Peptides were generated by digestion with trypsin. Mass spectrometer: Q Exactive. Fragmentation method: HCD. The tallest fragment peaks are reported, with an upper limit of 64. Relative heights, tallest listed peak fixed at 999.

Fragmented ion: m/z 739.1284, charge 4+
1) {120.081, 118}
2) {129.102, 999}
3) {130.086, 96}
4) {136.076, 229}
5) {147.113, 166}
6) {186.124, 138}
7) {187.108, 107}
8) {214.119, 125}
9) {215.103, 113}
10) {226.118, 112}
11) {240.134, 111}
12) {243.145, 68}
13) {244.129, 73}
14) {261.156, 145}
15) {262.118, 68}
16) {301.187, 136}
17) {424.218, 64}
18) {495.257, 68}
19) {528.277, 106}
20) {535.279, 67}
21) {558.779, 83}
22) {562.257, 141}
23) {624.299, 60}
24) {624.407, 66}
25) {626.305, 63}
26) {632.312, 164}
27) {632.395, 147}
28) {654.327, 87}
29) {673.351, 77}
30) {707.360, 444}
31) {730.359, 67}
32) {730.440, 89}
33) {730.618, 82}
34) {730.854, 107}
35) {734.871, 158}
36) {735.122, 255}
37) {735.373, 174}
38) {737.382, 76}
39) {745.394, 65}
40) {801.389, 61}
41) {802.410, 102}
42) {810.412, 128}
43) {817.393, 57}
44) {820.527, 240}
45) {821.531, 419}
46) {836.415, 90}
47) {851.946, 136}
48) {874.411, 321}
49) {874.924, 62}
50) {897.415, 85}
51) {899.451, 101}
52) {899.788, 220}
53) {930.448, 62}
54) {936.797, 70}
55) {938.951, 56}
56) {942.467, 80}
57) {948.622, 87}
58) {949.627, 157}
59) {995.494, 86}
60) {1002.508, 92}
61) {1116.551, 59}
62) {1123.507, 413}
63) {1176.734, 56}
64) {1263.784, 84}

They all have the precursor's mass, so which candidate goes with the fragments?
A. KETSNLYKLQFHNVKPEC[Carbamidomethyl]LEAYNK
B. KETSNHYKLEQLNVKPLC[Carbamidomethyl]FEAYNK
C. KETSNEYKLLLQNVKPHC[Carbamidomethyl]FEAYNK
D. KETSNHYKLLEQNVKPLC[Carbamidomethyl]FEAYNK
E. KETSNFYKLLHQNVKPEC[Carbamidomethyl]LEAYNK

Choice A, KETSNLYKLQFHNVKPEC[Carbamidomethyl]LEAYNK. Tally of matched b and y ions: 22 for A, 7 for B, 7 for C, 7 for D and 16 for E.

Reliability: 0.99
Fragment annotation: {"imm. F": 120.081, "y1-H2O": 129.102, "y1-NH3": 130.086, "imm. Y": 136.076, "y1": 147.113, "b4-NH3^2": 215.103, "b2-H2O": 240.134, "y2-H2O": 243.145, "y2-NH3": 244.129, "y2": 261.156, "y3": 424.218, "y4": 495.257, "b13^3": 535.279, "y9^2": 562.257, "y5": 624.299, "y10^2": 626.305, "b6": 673.351, "parent-NH3^4": 734.871, "parent-NH3^4 isotope": 735.122, "parent-NH3^4 2nd isotope": 735.373, "y6": 737.382, "b12^2": 745.394, "y13^2": 801.389, "b13^2": 802.410, "b7": 836.415, "b14^2": 851.946, "y14^2": 874.924, "y7": 897.415, "y22^3": 899.451, "y22^3 isotope": 899.788, "y15-NH3^2": 930.448, "y15^2": 938.951, "y23^3": 942.467, "y16^2": 995.494, "y9": 1123.507}
Probable second peptide in the scan: NVSNLKPVPLIGPK, 2+, precursor 738.45. Ions: b2 214.119, y3 301.187, b5 528.277, y6 624.407, y8 820.527, y9 948.622